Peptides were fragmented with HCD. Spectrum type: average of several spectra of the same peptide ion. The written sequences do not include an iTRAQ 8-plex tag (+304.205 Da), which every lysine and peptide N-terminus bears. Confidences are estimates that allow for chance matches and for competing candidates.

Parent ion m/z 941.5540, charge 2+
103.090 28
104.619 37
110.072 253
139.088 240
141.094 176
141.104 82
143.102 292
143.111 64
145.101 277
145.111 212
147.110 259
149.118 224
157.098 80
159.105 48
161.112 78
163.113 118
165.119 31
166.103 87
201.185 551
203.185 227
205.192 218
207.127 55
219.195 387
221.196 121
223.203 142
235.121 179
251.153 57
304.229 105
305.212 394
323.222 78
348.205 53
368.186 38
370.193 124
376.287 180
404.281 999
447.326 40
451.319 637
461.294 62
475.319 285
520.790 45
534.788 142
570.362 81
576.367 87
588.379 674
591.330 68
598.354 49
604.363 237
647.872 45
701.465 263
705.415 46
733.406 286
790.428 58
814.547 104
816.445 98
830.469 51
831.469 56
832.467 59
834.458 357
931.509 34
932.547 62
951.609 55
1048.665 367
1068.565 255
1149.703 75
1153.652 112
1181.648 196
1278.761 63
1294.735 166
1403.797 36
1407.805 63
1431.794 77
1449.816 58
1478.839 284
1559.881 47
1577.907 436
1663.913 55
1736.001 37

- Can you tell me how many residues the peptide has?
  11 residues long.

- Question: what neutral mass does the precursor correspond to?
  Evaluating 2 × (m/z − 1.00728) gives 1881.093 Da.

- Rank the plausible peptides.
  VAEETPHLIHK
ID confidence: confident, 99%

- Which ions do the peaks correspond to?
  404.281 → b(1)
588.379 → y(2)
451.319 → y(1)
305.212 → whole tag
1048.665 → y(6)
834.458 → b(5)
733.406 → b(4)
475.319 → b(2)
1478.839 → y(10)
701.465 → y(3)
1068.565 → b(7)
110.072 → imm. H
604.363 → b(3)
1181.648 → b(8)
376.287 → a(1)
235.121 → int PH
1294.735 → b(9)
534.788 → b(7)(2+)
1153.652 → a(8)
814.547 → y(4)
816.445 → b(5)-18
576.367 → a(3)
570.362 → y(2)-18
1431.794 → b(10)
1149.703 → y(7)
591.330 → b(8)(2+)
1407.805 → y(9)
1278.761 → y(8)
932.547 → parent-18(2+)
461.294 → int PHLI
251.153 → int HL
207.127 → int PH-28
951.609 → y(5)
348.205 → int PHL
598.354 → int PHLIH
705.415 → a(4)
647.872 → b(9)(2+)
447.326 → a(2)
1403.797 → a(10)
931.509 → b(6)